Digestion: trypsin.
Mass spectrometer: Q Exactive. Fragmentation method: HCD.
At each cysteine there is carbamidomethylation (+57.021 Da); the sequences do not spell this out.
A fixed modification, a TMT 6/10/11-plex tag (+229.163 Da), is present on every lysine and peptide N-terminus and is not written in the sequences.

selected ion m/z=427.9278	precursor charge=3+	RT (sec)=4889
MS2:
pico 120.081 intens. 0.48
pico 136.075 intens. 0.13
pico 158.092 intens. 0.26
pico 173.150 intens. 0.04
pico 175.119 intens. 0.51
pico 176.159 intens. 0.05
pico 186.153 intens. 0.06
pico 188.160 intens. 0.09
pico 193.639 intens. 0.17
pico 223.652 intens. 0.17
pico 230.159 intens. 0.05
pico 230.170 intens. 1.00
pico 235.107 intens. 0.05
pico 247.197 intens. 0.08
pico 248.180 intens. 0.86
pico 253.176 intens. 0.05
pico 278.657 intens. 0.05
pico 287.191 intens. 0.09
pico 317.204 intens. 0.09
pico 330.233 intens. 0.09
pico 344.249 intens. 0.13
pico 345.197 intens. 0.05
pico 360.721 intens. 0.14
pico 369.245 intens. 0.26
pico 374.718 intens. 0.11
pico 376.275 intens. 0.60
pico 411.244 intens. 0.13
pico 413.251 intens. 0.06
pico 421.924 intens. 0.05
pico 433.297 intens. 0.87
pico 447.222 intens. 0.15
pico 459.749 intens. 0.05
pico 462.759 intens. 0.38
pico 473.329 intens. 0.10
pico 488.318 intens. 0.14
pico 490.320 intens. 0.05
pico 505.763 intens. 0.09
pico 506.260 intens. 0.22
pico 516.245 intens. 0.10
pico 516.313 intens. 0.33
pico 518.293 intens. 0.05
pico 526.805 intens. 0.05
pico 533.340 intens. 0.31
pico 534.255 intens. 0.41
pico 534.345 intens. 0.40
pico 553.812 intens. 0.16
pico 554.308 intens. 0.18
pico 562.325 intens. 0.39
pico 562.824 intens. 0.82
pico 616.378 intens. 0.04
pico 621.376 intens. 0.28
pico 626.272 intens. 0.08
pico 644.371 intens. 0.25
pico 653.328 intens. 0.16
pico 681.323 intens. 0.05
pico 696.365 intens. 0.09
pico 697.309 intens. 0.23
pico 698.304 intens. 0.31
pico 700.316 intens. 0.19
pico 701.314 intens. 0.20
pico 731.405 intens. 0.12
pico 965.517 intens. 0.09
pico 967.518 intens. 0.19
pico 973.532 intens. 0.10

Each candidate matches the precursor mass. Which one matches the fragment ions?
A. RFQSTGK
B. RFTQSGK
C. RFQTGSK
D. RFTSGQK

Answer: A, RFQSTGK. b and y ions matched in the spectrum: 7 for A, 4 for B, 4 for C and 3 for D.

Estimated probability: 99%
Ions assigned: 120.081 (F immonium), 193.639 (b1(2+)), 230.170 (whole tag), 374.718 (b4(2+)), 376.275 (y1), 421.924 (parent-H2O(3+)), 433.297 (y2), 516.313 (b2-NH3), 533.340 (b2), 534.345 (y3), 621.376 (y4), 644.371 (b3-NH3), 731.405 (b4-NH3)